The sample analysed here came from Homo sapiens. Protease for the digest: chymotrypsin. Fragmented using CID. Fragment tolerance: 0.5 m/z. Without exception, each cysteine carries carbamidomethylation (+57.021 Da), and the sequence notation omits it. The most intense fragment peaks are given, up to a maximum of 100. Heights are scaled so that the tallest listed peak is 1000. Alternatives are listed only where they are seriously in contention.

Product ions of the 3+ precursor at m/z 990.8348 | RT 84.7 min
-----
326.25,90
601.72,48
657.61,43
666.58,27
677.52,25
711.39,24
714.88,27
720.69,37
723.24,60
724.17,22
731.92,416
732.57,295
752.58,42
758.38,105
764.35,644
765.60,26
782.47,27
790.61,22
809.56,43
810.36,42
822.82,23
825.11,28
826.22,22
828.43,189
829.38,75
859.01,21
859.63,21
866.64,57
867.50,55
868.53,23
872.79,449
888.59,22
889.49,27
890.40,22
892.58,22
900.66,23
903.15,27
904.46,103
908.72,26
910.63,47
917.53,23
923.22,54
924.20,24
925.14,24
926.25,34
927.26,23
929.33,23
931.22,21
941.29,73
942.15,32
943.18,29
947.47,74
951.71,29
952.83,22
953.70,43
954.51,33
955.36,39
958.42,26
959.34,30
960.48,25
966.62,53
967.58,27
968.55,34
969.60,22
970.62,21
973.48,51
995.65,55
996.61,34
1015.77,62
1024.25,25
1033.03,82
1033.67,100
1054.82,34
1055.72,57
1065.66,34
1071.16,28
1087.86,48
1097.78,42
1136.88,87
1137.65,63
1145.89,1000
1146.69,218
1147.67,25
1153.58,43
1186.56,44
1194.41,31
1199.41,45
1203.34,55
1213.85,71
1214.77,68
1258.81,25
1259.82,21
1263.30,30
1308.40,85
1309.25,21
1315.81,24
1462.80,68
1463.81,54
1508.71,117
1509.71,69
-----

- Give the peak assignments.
  711.39 y6; 731.92 y19³⁺ or y12²⁺; 764.35 y20³⁺; 872.79 y23³⁺; 904.46 b24³⁺ or y24-H2O³⁺; 966.62 y8; 967.58 y8 13C; 1033.03 y18²⁺; 1065.66 y9; 1136.88 y20-H2O²⁺; 1145.89 y20²⁺; 1308.40 y23²⁺; 1462.80 y12; 1463.81 y12 13C; 1508.71 b14; 1509.71 b14 13C

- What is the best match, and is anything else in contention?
  1. (-17.03)-QMIPLDPKGTSQNDPNWVVRHQGKEL (prob. 0.99)